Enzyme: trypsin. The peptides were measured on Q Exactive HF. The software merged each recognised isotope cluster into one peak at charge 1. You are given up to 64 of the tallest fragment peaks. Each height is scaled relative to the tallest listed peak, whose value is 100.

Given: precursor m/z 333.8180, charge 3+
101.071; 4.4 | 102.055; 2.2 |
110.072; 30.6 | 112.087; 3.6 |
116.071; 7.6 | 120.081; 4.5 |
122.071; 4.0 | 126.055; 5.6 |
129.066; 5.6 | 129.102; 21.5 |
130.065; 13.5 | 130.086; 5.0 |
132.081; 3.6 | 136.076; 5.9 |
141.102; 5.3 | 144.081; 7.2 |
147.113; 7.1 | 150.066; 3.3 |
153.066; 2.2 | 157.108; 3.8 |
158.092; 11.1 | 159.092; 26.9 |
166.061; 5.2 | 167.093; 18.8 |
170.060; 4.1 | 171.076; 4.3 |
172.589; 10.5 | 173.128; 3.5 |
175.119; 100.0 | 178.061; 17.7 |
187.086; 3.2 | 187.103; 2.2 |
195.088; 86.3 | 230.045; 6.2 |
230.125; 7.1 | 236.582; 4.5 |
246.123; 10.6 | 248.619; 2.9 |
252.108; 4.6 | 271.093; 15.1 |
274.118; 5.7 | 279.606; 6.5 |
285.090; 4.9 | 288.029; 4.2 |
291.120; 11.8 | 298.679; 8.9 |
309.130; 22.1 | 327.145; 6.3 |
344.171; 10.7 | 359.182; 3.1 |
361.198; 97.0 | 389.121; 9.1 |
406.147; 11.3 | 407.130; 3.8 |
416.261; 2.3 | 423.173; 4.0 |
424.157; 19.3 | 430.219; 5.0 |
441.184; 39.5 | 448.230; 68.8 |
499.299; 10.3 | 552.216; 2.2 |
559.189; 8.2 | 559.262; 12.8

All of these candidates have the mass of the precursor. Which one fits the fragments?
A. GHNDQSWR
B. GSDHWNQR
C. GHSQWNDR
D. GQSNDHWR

GHNDQSWR, candidate A.

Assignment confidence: confident
Ion assignments: 101.071 is Q immonium; 110.072 is H immonium; 112.087 is R-NH3 immonium; 157.108 is y1-H2O; 158.092 is y1-NH3; 159.092 is W immonium; 167.093 is a2; 172.589 is y2-NH3++; 175.119 is y1; 195.088 is b2; 246.123 is internal SW-CO; 252.108 is internal HN; 274.118 is internal SW; 291.120 is b3-H2O; 309.130 is b3; 344.171 is y2-NH3; 361.198 is y2; 406.147 is b4-H2O; 407.130 is b4-NH3; 424.157 is b4; 430.219 is y3-H2O; 448.230 is y3; 552.216 is b5; 559.262 is y4-NH3